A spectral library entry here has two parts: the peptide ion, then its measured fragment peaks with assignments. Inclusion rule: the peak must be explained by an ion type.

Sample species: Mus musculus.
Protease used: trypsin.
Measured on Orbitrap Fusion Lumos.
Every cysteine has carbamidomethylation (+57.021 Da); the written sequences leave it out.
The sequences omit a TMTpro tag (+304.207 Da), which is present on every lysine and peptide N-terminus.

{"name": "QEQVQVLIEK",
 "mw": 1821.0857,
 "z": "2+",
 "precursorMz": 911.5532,
 "x": [228.136,305.215,356.195,405.280,433.276,440.289,451.322,455.264,534.323,562.319,580.366,662.383,690.377,693.450,789.446,806.532,889.516,900.483,905.599,917.504,988.580,999.558,1016.579,1033.664,1129.653,1242.749,1389.822],
 "I": [8,33,6,14,48,5,56,5,9,46,49,23,88,37,68,39,15,6,21,100,8,8,74,17,44,18,7],
 "assignment": ["internal QV","whole tag","internal QVQ","a1","b1","internal VQVL","y1","internal QVQV","a2","b2","y2","a3","b3","y3","b4","y4","a5","b5-NH3","y5","b5","a6","b6-NH3","b6","y6","b7","b8","y9"]}
Confidence in the match: confident, 99%

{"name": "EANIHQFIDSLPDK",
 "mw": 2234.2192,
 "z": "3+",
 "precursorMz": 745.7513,
 "x": [101.071,110.072,120.081,266.127,305.216,434.255,435.246,451.322,499.275,505.300,566.346,572.809,619.339,629.354,663.402,686.867,704.430,732.424,776.493,863.518,869.486,978.553],
 "I": [8,100,13,11,15,10,46,38,75,6,9,28,70,6,79,11,21,85,8,8,14,7],
 "assignment": ["immonium Q","immonium H","immonium F","internal HQ","whole tag","b1","b5++","y1","b6++","b2","y2","b7++","b3","b8++","y3","b9++","a4","b4","y4","y5","b5","y6"]}
Confidence in the match: confident, 99%

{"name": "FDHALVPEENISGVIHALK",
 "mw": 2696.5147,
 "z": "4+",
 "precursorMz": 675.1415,
 "x": [110.072,120.081,199.109,209.105,227.103,305.216,352.689,356.146,386.756,388.208,444.750,451.322,470.191,564.407,567.312,583.279,635.445,704.373,772.504,775.402,888.495,987.561,1128.716],
 "I": [70,18,6,5,10,8,100,8,7,67,14,33,12,20,50,5,21,9,18,10,7,6,7],
 "assignment": ["immonium H","immonium F","internal PE-CO","internal HA","internal PE","whole tag","b3++","internal PEE","y4++","b4++","b5++","y1","internal PEEN","y2","b2","internal PEENI","y3","b3","y4","b4","b5","b6","y8"]}
Confidence in the match: confident, 99%